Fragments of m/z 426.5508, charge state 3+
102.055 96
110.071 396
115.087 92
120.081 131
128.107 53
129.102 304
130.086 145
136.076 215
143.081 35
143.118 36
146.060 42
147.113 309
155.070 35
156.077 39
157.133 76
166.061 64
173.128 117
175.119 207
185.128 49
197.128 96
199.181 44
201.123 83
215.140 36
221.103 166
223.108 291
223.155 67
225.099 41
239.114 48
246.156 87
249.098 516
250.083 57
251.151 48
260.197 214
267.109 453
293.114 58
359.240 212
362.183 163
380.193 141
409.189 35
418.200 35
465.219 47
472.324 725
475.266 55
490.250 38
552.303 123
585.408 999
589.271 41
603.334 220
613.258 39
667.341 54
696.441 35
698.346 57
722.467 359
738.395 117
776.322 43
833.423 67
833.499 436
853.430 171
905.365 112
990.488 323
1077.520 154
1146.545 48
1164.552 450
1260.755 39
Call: LSSHDSVYEIK [99%]
Modifications: none | Molecular formula: C56H88N14O20 | Monoisotopic mass: 1276.6299 Da | Precursor mass error: +0.5 ppm | Share of listed intensity explained: 31% | Precursor neutral mass: 1276.631 Da
Ions assigned: y(1) +K (147.113); y(2) +I (260.197); y(4) +YE (552.303); y(7) +DSV (853.430); y(8) +H (990.488); y(9) +S (1077.520); y(10) +S (1164.552); b(2) +LS (201.123); y(1)-H2O (129.102); y(1)-NH3 (130.086); y(10)-H2O (1146.545); a(2) (173.128); imm E (102.055); imm H (110.071); imm Y (136.076)

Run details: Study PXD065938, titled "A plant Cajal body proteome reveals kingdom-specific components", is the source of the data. Species: Nicotiana benthamiana. Sample details: material: leaf nuclear fractions and isolated Cajal bodies; extract: fluorescence-activated sorted nuclei and particles, crosslink reversed; method: label-free, Orbitrap Exploris 480, top20 HCD; pooled peak list. The proteins underwent trypsin digestion. Fragment m/z values are singly charged equivalents where a charge could be assigned, and as recorded otherwise.